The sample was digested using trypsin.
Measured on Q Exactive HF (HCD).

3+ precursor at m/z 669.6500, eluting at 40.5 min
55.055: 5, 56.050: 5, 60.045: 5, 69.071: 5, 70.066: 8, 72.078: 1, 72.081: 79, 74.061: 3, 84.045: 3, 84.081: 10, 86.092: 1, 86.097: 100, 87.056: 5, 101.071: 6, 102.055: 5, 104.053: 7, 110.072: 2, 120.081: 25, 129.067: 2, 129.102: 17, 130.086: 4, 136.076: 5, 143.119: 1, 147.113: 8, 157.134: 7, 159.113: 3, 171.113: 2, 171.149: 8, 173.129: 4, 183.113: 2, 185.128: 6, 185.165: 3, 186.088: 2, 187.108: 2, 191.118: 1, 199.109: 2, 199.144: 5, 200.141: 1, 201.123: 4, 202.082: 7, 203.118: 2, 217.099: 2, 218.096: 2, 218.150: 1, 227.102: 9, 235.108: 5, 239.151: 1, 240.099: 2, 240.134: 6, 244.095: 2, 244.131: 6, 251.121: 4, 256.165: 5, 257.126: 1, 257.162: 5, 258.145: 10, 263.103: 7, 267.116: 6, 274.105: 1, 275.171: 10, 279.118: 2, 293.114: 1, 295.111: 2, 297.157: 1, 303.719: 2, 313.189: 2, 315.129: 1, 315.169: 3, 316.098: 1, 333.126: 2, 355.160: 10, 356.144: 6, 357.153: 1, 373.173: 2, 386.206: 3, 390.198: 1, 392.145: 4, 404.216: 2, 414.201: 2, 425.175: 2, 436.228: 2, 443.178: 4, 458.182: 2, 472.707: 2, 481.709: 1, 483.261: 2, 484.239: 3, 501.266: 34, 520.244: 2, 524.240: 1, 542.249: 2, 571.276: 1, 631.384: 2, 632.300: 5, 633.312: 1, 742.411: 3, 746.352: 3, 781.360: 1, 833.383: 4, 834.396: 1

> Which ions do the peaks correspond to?
m/z 147.113: y1
m/z 74.061: y1 2+
m/z 275.171: y2
m/z 404.216: y3
m/z 501.266: y4
m/z 746.352: y6
m/z 833.383: y7
m/z 263.103: b2
m/z 392.145: b3
m/z 520.244: b4
m/z 481.709: b8 2+
m/z 129.102: y1-H2O
m/z 130.086: y1-NH3
m/z 257.162: y2-H2O
m/z 258.145: y2-NH3
m/z 386.206: y3-H2O
m/z 483.261: y4-H2O
m/z 484.239: y4-NH3
m/z 472.707: b8-H2O 2+
m/z 235.108: a2
m/z 159.113: SV-CO internal
m/z 173.129: IS-CO internal
m/z 183.113: IS-H2O internal
m/z 187.108: SV internal
m/z 199.109: PE-CO internal
m/z 201.123: IS internal
m/z 202.082: SN internal
m/z 227.102: PE internal
m/z 355.160: PEQ internal
m/z 356.144: PEE internal
m/z 373.173: DEK internal
m/z 443.178: PEES internal
m/z 542.249: PEESV internal
m/z 60.045: immonium S
m/z 70.066: immonium P
m/z 72.081: immonium V
m/z 84.045: immonium E-H2O
m/z 84.081: immonium K-NH3
m/z 86.097: immonium L/I
m/z 87.056: immonium N
m/z 101.071: immonium Q
m/z 102.055: immonium E
m/z 104.053: immonium M
m/z 120.081: immonium F

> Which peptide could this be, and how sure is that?
FDEKPEESVISNMPEQK
Assignment confidence: very high, 99%
Close rivals: none